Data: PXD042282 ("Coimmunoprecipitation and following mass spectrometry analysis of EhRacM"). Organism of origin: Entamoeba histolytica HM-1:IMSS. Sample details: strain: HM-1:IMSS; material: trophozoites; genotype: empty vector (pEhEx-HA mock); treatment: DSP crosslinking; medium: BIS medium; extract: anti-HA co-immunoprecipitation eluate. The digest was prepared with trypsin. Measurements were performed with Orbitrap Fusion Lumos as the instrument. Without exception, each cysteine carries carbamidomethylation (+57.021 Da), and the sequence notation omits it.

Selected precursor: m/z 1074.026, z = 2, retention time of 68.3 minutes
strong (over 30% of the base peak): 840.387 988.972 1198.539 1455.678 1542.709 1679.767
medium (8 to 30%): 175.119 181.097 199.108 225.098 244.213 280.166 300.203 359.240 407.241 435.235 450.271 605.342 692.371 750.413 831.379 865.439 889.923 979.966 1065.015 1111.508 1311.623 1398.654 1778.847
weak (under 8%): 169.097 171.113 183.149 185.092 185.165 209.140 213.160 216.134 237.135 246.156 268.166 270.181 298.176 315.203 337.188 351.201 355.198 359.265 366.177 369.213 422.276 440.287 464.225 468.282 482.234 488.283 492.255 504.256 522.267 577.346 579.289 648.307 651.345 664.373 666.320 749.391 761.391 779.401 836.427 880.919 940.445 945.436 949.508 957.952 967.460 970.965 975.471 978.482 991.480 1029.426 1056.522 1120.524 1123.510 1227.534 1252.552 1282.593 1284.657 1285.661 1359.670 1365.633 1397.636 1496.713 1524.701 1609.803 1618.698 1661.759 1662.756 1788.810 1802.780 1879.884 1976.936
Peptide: GIPTVHSGSISMDDVYEIAR [99%]
Formula: C92H147N25O32S; Matched intensity: 83%; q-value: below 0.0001; Protein match: 60S ribosomal protein L12, putative (EHI_030710, C4M1E1); Species: Entamoeba histolytica; Residues the ladder does not order: G1-I2, M12-D13
Ions assigned:
y18^2: 988.972
y14: 1542.709
y15: 1679.767
y15^2: 840.387
y13: 1455.678
y10: 1198.539
y6: 750.413
y18-H2O^2: 979.966
y7: 865.439
y12: 1398.654
PT-H2O internal: 181.097
b6: 605.342
PTV-H2O internal: 280.166
y15-H2O^2: 831.379
y11: 1311.623
PT internal: 199.108
y1: 175.119
y9: 1111.508
PTVH internal: 435.235
b5-H2O: 450.271
y16^2: 889.923
precursor-H2O^2: 1065.015
HS internal: 225.098
b7: 692.371
y3: 359.240
y16: 1778.847
b4-H2O: 351.201
PTVHS internal: 522.267
b5: 468.282
y14-H2O: 1524.701
PTV internal: 298.176
a6: 577.346
b2: 171.113
y17: 1879.884
b4: 369.213
y15-H2O M+1: 1662.756
a5: 440.287
VH internal: 237.135
y5: 651.345
y18: 1976.936
y4: 488.283
b8: 749.391
y15-H2O: 1661.759
y2: 246.156
b10: 949.508
y17^2: 940.445
b9: 836.427
VH-CO internal: 209.140
y16-H2O^2: 880.919
b3: 268.166
b14: 1397.636
b17: 1788.810
b15: 1496.713
a7: 664.373
PTVHSG internal: 579.289